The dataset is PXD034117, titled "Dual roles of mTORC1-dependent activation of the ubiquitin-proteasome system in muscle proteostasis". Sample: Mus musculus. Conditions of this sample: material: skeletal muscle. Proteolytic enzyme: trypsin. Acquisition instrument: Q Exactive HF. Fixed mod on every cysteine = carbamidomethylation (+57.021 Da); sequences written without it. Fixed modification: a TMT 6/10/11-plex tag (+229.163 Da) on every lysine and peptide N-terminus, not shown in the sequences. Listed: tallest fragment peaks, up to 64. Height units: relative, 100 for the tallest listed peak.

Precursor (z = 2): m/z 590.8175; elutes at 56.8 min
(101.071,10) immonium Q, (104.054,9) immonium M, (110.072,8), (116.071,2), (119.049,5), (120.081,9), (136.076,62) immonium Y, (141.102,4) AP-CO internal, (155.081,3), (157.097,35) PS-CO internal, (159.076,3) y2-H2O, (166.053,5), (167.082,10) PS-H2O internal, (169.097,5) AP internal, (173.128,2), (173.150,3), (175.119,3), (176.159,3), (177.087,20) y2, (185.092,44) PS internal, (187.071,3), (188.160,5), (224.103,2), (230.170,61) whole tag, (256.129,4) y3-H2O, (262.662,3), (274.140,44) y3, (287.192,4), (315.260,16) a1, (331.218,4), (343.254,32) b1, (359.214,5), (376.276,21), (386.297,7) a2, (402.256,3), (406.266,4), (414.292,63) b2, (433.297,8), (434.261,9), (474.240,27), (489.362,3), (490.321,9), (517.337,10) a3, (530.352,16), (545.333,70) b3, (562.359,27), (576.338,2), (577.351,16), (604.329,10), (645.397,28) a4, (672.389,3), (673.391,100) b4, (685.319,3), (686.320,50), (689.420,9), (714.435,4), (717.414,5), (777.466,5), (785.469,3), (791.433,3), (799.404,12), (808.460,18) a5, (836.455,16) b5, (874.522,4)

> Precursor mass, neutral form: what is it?
The calculation (m/z − 1.00728) × 2 returns 1179.620 Da.

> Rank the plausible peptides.
LAMQYAPSA (confident)

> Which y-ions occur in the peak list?
y2 and y3.